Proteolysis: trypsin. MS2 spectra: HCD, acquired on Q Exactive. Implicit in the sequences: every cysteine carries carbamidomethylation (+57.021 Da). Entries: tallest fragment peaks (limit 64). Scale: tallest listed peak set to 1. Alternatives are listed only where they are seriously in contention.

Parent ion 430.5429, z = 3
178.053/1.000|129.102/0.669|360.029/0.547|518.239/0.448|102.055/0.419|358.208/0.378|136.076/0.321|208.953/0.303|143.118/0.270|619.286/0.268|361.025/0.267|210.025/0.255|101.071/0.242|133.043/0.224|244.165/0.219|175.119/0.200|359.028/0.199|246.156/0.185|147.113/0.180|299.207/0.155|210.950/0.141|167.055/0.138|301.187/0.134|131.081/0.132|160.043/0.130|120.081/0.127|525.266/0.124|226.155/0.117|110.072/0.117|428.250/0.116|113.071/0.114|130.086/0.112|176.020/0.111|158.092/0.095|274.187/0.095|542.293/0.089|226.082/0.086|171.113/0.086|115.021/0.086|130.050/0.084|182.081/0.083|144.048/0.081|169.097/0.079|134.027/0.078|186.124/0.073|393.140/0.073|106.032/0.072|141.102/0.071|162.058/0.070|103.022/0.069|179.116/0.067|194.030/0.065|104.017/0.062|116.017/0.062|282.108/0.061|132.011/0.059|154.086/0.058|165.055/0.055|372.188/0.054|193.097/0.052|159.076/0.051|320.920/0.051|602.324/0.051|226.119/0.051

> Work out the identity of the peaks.
y1 +K = 147.113; y2 +P = 244.165; y3 +G = 301.187; y4 +G = 358.208; y5 +C = 518.239; y6 +T = 619.286; b2 +KG = 186.124; b3 +I = 299.207; b4 +E = 428.250; b5 +N = 542.293; y1-18 = 129.102; y1-17 = 130.086; y2-18 = 226.155; b2-17 = 169.097; b3-18(2+) = 141.102; b5-17 = 525.266; imm E = 102.055; imm C(cam) = 133.043

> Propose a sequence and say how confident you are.
1) KGIENETCGGPK	99%

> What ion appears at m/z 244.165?
Peak at m/z 244.165, assigned y2: the last 2 residues (PK), charge 1+.

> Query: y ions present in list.
y1, y2, y3, y4, y5 and y6.